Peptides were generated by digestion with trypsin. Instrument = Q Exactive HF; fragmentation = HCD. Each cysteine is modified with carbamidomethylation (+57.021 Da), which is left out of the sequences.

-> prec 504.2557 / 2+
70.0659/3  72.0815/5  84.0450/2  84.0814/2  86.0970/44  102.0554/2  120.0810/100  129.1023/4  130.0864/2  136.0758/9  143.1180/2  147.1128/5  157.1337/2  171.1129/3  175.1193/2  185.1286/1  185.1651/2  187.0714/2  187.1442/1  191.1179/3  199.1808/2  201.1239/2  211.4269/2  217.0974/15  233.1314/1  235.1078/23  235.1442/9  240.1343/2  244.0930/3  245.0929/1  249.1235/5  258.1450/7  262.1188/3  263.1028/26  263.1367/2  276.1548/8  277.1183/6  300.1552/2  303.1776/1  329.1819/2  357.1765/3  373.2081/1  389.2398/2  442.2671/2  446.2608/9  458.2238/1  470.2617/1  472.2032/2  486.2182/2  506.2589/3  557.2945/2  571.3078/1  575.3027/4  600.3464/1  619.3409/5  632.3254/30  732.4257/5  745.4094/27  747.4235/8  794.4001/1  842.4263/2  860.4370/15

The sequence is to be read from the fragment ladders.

The precursor m/z of 504.2557 at charge 2+ translates to a neutral mass of 1006.497 Da.

From a start of water plus a proton (19.018), the y ions read from the C-terminal end:
y1 147.1128: +128.0950 = K
y2 276.1548: +129.0420 = E
y3 389.2398: +113.0850 = L/I
y4 446.2608: +57.0210 = G
y5 575.3027: +129.0419 = E
y6 632.3254: +57.0227 = G
y7 745.4094: +113.0840 = L/I
y8 860.4370: +115.0276 = a gap consistent with D
Gap between the last y ion and the whole peptide (MH+): 147.07 = F

Together the steps give F<115.0276>LGEGLEK, with each open stretch written as its mass. Read L as L or I.

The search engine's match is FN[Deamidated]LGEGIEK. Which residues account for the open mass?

- N[Deamidated]: calculated 115.027, observed 115.0276
Calculated mass 1006.497 Da; observed 1006.497 Da.

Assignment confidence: 0.99
Annotated peaks: F immonium = 120.0810; L/I immonium = 86.0970; y6 = 632.3254; y7 = 745.4094; b2 = 263.1028; a2 = 235.1078; y8 = 860.4370; y4 = 446.2608; y2 = 276.1548; y2-H2O = 258.1450; y1 = 147.1128; y5 = 575.3027; y1-H2O = 129.1023; int. LGEG = 357.1765; int. GEG = 244.0930; int. LG = 171.1129; y1-NH3 = 130.0864; int. LGE = 300.1552; y5-H2O = 557.2945; y8-H2O = 842.4263; int. LG-CO = 143.1180; int. GE = 187.0714; y3 = 389.2398; K-NH3 immonium = 84.0814; E-H2O immonium = 84.0450; E immonium = 102.0554; y7²⁺ = 373.2081; b2-H2O = 245.0929